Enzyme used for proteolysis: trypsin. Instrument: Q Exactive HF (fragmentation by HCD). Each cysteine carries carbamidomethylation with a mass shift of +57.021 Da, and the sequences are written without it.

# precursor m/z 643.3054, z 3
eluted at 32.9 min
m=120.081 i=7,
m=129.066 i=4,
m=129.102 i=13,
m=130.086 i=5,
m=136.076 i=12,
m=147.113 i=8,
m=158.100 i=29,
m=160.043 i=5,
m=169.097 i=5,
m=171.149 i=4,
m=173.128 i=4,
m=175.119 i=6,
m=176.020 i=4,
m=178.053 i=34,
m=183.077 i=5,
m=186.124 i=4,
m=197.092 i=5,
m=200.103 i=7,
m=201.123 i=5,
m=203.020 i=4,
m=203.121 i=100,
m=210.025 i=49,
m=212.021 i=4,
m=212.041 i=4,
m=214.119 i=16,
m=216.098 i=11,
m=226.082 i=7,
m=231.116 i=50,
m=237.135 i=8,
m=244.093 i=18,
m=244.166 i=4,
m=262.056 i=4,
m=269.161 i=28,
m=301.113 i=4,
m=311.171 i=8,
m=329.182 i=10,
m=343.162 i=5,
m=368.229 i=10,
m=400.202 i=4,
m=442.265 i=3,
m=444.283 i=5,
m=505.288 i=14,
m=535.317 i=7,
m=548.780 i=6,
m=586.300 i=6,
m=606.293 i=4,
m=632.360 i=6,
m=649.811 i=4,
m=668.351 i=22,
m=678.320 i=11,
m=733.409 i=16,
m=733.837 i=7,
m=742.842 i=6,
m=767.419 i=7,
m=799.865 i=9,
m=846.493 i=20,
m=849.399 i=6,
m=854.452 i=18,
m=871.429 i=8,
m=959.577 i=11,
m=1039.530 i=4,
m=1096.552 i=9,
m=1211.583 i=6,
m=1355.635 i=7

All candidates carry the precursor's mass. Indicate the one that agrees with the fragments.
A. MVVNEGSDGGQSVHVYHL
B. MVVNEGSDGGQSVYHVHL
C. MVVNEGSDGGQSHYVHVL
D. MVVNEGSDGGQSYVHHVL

Answer: B

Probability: 99%
Fragment ions:
269.161 y2
368.229 y3
505.288 y4
668.351 y5
767.419 y6
854.452 y7
1039.530 y9
1096.552 y10
548.780 y10(2+)
1211.583 y11
606.293 y11(2+)
649.811 y12(2+)
1355.635 y13
678.320 y13(2+)
742.842 y14(2+)
799.865 y15(2+)
849.399 y16(2+)
231.116 b2
733.837 y14-18(2+)
203.121 a2
186.124 int. VN-28
214.119 int. VN
216.098 int. QS
226.082 int. NE-18
237.135 int. HV
244.093 int. NE
301.113 int. NEG
343.162 int. VNE
136.076 imm. Y